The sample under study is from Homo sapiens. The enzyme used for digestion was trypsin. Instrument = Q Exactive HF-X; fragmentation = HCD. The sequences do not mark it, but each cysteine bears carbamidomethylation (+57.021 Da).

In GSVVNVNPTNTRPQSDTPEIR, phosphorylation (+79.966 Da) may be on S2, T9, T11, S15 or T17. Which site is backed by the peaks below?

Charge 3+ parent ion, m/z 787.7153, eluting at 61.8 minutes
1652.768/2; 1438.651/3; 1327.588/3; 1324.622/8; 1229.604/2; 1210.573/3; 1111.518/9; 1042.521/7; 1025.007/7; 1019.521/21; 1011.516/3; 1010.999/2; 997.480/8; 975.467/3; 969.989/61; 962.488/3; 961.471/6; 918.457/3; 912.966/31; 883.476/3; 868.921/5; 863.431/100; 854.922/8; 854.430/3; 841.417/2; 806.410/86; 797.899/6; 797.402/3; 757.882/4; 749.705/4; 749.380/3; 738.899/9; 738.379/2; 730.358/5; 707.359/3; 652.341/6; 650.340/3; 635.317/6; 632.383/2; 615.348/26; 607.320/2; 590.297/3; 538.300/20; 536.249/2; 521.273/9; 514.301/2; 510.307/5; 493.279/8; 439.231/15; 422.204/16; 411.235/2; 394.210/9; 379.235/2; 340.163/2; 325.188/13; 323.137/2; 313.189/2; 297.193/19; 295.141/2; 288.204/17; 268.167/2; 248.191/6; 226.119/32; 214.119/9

What is seen for y14²⁺ at 806.410, y15²⁺ at 863.431 and y17²⁺ at 969.989 fits S2 and does not fit T9. ion(s): y14²⁺ at 806.410, y15²⁺ at 863.431 and y17²⁺ at 969.989 | fits: S2 | does not fit: T11. Supporting ion data: y14²⁺ at 806.410, y15²⁺ at 863.431 and y17²⁺ at 969.989. Fit: S2, not S15. The position is S2, as in GS[Phospho]VVNVNPTNTRPQSDTPEIR.

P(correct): 99%
Peaks accounted for: 288.204 = y2 | 514.301 = y4 | 615.348 = y5 | 1042.521 = y9 | 650.340 = y11²⁺ | 707.359 = y12²⁺ | 757.882 = y13²⁺ | 806.410 = y14²⁺ | 863.431 = y15²⁺ | 912.966 = y16²⁺ | 969.989 = y17²⁺ | 1019.521 = y18²⁺ | 797.402 = y14-H2O²⁺ | 797.899 = y14-NH3²⁺ | 854.430 = y15-H2O²⁺ | 854.922 = y15-NH3²⁺ | 961.471 = y17-NH3²⁺ | 1010.999 = y18-NH3²⁺ | 226.119 = b3-H3PO4 | 325.188 = b4-H3PO4 | 439.231 = b5-H3PO4 | 538.300 = b6-H3PO4 | 652.341 = b7-H3PO4 | 214.119 = internal-VN | 313.189 = internal-VVN